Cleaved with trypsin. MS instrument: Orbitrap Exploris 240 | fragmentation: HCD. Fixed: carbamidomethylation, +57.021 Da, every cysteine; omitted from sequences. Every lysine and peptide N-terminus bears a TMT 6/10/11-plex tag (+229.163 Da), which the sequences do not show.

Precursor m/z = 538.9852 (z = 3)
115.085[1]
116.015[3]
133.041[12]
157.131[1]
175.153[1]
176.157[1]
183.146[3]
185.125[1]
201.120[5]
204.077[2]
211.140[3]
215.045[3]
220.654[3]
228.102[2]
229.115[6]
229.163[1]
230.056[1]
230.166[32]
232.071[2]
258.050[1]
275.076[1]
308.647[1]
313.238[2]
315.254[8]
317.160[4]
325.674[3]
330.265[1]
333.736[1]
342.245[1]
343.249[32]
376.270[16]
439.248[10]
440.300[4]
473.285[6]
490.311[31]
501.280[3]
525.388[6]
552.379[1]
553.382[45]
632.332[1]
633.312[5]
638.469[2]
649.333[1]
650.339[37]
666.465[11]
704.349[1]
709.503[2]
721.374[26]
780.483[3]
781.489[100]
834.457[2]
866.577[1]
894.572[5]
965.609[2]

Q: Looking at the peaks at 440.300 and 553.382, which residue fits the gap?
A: A gap of 113.082 fits leucine or isoleucine (L/I), residue mass 113.084.

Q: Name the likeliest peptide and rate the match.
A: LPLLDIACNK
Probability correct: 99%

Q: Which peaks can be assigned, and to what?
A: 376.27 y1; 490.31 y2; 650.34 y3; 325.67 y3^2; 721.37 y4; 834.46 y5; 343.25 b1; 440.30 b2; 553.38 b3; 666.47 b4; 781.49 b5; 894.57 b6; 965.61 b7; 473.29 y2-NH3; 632.33 y3-H2O; 633.31 y3-NH3; 317.16 y3-NH3^2; 704.35 y4-NH3; 315.25 a1; 525.39 a3; 638.47 a4; 866.58 a6; 157.13 internal IA-CO; 183.15 internal PL-CO; 185.13 internal IA; 201.12 internal LD-CO; 204.08 internal AC-CO; 211.14 internal PL; 229.12 internal LD; 232.07 internal AC; 275.08 internal CN; 439.25 internal PLLD; 133.04 immonium C(cam); 230.17 whole tag

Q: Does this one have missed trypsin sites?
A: No site was missed.